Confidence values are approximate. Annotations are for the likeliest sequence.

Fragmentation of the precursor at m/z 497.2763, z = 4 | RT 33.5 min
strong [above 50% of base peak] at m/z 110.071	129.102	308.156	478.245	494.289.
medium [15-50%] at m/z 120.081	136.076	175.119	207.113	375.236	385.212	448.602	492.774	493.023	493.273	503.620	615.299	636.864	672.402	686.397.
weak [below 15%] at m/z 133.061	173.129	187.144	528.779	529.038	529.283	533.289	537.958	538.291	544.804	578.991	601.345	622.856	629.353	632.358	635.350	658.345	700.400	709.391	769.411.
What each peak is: 110.071 = immonium H, 120.081 = immonium F, 175.119 = y1, 207.113 = a2, 308.156 = y5++, 375.236 = y3, 478.245 = y4, 492.774 = p-H2O++++, 493.023 = p-NH3++++, 493.273 = p-NH3++++ 13C, 503.620 = b13+++, 537.958 = b14+++, 538.291 = b14+++ 13C, 544.804 = b9++, 601.345 = b10++, 615.299 = y5, 636.864 = b11++, 686.397 = b12++
Top candidate: SFGIRRNEKIAVHCTVR (0.99)
Mods: none
Theoretical neutral mass: 1985.0741 Da
Precursor mass error: +1.0 ppm
Matched intensity: 59%
Cleavages seen: 7 of 16
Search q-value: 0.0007
Protein match: Large ribosomal subunit protein uL5 (RPL11, P62913)
Order not shown by the fragments: S1-K9, T15-V16

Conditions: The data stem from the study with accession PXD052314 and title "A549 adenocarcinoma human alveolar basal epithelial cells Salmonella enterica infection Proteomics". Organisms in this study: Escherichia coli and Homo sapiens. Recorded for this sample: strain: A549; material: cells. No protease step here; the peptides were measured undigested. Run on Orbitrap Exploris 480, fragmented with HCD.